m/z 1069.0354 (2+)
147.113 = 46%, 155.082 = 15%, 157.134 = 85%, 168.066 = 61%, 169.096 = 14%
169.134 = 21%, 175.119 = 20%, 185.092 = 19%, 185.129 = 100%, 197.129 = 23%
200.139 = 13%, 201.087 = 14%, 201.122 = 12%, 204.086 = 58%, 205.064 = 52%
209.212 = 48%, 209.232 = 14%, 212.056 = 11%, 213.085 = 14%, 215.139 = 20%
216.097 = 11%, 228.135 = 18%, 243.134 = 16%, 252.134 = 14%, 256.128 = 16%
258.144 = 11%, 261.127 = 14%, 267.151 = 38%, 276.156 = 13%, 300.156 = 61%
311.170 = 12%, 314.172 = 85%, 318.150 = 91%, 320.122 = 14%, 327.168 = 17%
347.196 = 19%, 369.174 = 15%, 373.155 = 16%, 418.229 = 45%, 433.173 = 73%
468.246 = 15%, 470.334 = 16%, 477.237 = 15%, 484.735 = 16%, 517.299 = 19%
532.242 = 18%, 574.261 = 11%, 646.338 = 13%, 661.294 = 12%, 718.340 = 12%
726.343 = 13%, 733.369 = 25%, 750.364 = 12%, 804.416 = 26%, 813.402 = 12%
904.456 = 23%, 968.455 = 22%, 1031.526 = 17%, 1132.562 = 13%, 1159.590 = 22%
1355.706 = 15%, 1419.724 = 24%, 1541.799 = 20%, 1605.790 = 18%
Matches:
* M[Oxidation]GIDVSVLM[Oxidation]GANIASEVAAEK (0.99)
Molecular formula: C89H153N23O33S2 | Calculated mass: 2136.0443 Da | Bonds covered: 15 of 20 | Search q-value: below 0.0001 | Protein: Glycerol-3-phosphate dehydrogenase [NAD(+)] (GPD1L, A0ABI7WYZ4) | Protein's organism: Felis catus | Measured neutral mass: 2136.056 Da
Fragment ions:
147.113 y1
276.156 y2
347.196 y3
418.229 y4
517.299 y5
646.338 y6
733.369 y7
804.416 y8
1031.526 y10
1159.590 y12
1419.724 y14
1605.790 y16
205.064 b2
318.150 b3
433.173 b4
532.242 b5
718.340 b7
258.144 y2-H2O
1355.706 y14-CH4SO
369.174 b4-CH4SO
468.246 b5-CH4SO
813.402 b8-H2O
300.156 internal EVA

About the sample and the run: Species: Felis catus. Resource study building a PeptideAtlas of the domestic cat proteome from immortalized feline cell lines, several tissues and serum using DDA proteomics. Tissues come from a single healthy cat, acquired as technical replicate runs; the aim is identification coverage, not comparison between groups. The sample: material: brain tissue; health: healthy. Proteins were digested with trypsin. Tandem mass spectra were obtained on Q Exactive HF by means of HCD fragmentation.